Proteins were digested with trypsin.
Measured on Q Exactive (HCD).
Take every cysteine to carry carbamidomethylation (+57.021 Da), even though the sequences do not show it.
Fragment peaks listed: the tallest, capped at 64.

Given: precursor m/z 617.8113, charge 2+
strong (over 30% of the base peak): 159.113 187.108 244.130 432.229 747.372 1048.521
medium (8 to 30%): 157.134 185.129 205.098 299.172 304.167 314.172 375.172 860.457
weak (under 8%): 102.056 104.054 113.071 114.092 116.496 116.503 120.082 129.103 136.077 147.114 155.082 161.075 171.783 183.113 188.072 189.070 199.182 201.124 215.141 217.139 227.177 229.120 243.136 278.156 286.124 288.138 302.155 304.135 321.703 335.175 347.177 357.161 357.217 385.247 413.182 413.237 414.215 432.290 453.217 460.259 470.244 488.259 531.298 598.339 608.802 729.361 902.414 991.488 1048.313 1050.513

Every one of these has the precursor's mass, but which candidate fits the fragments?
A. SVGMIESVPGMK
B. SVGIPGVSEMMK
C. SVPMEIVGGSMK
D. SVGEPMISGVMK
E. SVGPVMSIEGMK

Answer: A, SVGMIESVPGMK.

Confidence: confident, 99%
Ions assigned: 159.113 (a2), 432.229 (y4), 244.130 (b3), 747.372 (y7), 1048.521 (y10), 187.108 (b2), 860.457 (y8), 375.172 (b4), 347.177 (a4), 189.070 (int GM), 243.136 (int IE), 161.075 (int GM-CO), 104.054 (M immonium), 531.298 (y5), 357.161 (b4-H2O), 129.103 (y1-H2O), 991.488 (y9), 155.082 (int PG), 286.124 (int PGM), 302.155 (int GMI), 729.361 (y7-H2O), 215.141 (int IE-CO), 278.156 (y2), 147.114 (y1), 335.175 (y3), 102.056 (E immonium), 488.259 (b5), 288.138 (int VGM), 460.259 (a5), 470.244 (b5-H2O), 608.802 (prec-H2O++)